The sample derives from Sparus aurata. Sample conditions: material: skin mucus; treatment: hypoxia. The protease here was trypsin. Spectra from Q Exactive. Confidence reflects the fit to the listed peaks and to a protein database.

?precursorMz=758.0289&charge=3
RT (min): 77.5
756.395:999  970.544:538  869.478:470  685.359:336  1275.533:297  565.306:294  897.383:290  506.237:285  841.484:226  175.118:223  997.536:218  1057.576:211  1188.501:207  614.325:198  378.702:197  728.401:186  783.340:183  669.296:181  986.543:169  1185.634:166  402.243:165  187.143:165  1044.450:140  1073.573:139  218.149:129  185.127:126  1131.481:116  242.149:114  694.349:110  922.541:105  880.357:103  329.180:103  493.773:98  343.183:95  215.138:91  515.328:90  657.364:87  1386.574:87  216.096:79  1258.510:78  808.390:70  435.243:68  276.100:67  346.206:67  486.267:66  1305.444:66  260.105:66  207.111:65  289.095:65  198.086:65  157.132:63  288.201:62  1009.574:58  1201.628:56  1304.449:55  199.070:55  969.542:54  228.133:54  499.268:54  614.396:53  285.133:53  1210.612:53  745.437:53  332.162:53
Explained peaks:
mz,ion
157.132,AL-CO internal
185.127,AL internal
198.086,QS-H2O internal
216.096,QS internal
218.149,y2
242.149,LQ internal
289.095,C(+57.02)Q internal
329.180,y3-NH3
343.183,b6++
346.206,y3
378.702,b7++
435.243,b8++
486.267,b4
499.268,b9++
506.237,y4
614.325,b5
657.364,a6
669.296,y5
685.359,b6
728.401,a7
756.395,b7
783.340,y6
841.484,a8
869.478,b8
880.357,y7-NH3
897.383,y7
969.542,a9
997.536,b9
1044.450,y8
1131.481,y9
1188.501,y10
1210.612,b12-H2O
1258.510,y11-NH3
1275.533,y11
1386.574,y12-NH3
Candidates:
1) SRELQAALQSGSFNNYC(+57.02)QAK: very strong, 99%
Chemical formula: C95H150N30O33S; Error: -2.4 ppm; Matched intensity: 64%; Bond coverage: 15 of 19; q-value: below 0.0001; Taxon: Sparus aurata; Observed mass: 2271.065 Da
Probably co-isolated: TLFHDDDDDDDMGAHSTSGADNEYNLR, 4+, precursor 757.30. Ions: y1 175.118, b2 215.138, y2 288.201, y3 402.243, y4 565.306, y5 694.349, y6 808.390, b11 1304.449